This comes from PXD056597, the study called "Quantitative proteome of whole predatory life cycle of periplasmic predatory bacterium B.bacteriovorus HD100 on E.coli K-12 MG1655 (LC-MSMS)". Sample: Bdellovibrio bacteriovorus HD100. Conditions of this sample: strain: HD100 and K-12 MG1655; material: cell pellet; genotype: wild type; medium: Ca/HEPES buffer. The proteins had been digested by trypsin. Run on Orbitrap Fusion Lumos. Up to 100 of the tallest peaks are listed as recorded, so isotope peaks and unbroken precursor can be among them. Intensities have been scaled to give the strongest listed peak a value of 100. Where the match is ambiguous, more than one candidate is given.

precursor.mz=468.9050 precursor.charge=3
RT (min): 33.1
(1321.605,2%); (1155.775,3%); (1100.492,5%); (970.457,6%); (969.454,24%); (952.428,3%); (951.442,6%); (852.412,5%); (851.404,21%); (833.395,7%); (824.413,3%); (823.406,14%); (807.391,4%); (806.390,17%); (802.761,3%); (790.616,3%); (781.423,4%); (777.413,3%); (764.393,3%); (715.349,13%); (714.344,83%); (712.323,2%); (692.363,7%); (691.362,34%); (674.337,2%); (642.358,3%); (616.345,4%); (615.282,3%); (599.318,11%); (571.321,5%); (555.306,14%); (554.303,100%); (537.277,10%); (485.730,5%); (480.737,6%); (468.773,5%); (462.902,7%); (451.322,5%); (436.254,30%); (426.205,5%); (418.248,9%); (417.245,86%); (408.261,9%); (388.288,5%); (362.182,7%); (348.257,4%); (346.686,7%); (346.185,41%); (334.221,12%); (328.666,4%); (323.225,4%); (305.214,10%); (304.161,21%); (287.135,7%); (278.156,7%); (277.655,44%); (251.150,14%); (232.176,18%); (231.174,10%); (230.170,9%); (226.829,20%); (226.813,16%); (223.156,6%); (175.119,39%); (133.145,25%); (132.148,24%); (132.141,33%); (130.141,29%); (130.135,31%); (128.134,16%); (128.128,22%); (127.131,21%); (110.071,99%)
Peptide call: (+304.21)-MYDHHLER
How sure: 99%
Other candidates: none found
Molecular formula: C55[13C]7H94N16[15N]2O17S | Precursor mass error: -0.6 ppm | Matched intensity: 87% | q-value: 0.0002 | From protein: Octaprenyl diphosphate synthase (ispB, Q6MQB9) | Position in protein: 281-288 | Neutral mass: 1403.693 Da | Residues whose order the peaks leave open: none
Explained peaks:
- 175.119: y1
- 304.161: y2
- 417.245: y3
- 554.303: y4
- 277.655: y4++
- 691.362: y5
- 346.185: y5++
- 806.390: y6
- 969.454: y7
- 436.254: b1
- 599.318: b2
- 714.344: b3
- 851.404: b4
- 426.205: b4++
- 287.135: y2-NH3
- 537.277: y4-NH3
- 674.337: y5-NH3
- 951.442: y7-H2O
- 952.428: y7-NH3
- 833.395: b4-H2O
- 485.730: b5-H2O++
- 408.261: a1
- 571.321: a2
- 823.406: a4
- 462.902: prec-H2O+++
- 223.156: int(HL-CO)
- 251.150: int(HL)
- 110.071: immonium H
- 305.214: cleaved tag
- 127.131: reporter ion
- 128.128: reporter ion
- 128.134: reporter ion
- 130.135: reporter ion
- 130.141: reporter ion
- 132.141: reporter ion
- 132.148: reporter ion
- 133.145: reporter ion
- 278.156: y4++ 13C
- 346.686: y5++ 13C
- 418.248: y3 13C
- 555.306: y4 13C
- 692.363: y5 13C
- 715.349: b3 13C
- 807.391: y6 13C
- 824.413: a4 13C
- 852.412: b4 13C
- 970.457: y7 13C